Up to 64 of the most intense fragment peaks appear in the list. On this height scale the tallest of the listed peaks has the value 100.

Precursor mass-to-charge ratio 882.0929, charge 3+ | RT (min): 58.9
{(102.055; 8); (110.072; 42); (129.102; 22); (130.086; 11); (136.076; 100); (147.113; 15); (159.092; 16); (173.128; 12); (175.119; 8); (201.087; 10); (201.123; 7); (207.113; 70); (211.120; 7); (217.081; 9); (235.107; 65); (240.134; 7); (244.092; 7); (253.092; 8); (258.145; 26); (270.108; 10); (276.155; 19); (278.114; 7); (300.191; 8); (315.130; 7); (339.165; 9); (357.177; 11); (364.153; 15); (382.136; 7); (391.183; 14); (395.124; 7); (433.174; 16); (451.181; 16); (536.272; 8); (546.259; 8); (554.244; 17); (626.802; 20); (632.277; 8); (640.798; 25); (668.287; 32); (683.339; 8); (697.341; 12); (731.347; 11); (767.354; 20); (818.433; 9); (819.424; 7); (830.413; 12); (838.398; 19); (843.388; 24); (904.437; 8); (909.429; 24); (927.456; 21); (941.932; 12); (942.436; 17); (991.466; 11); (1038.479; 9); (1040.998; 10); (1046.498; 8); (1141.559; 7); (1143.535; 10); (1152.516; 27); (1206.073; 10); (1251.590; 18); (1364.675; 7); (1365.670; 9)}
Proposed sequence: YAESIVVHDEHLVNEAAVNYDEK [99%]
Modifications: none
Molecular formula: C116H174N30O41
Precursor error: +4.4 ppm
Bonds covered: 19 of 22
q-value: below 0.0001
Protein: Pre-mRNA-splicing factor Slu7 (Slu7, Q9VAQ7)
Position in protein: 142-164
Taxon: Drosophila melanogaster
Peak identities: y1 (147.113), y2 (276.155), y3 (391.183), y4 (554.244), y5 (668.287), y6 (767.354), y7 (838.398), y8 (909.429), y9 (1038.479), y10 (1152.516), y11 (1251.590), y12 (1364.675), y16++ (941.932), y17++ (991.466), y18++ (1040.998), b2 (235.107), b3 (364.153), b4 (451.181), b10 (1143.535), b11++ (640.798), b12++ (697.341), y1-H2O (129.102), y1-NH3 (130.086), y2-H2O (258.145), b4-H2O (433.174), b5-H2O (546.259), a2 (207.113), internal SI-CO (173.128), internal AE (201.087), internal SI (201.123), internal ES (217.081), internal NE (244.092), internal HD (253.092), internal NY (278.114), internal SIV (300.191), internal NEA (315.130), internal HDE (382.136), imm(E) (102.055), imm(H) (110.072), imm(Y) (136.076), y16++ M+1 (942.436), y12 M+1 (1365.670)

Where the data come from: The sample was prepared from Drosophila melanogaster. The peptides come from proteins digested with trypsin. Mass spectrometer: Q Exactive. Fragmentation method: HCD.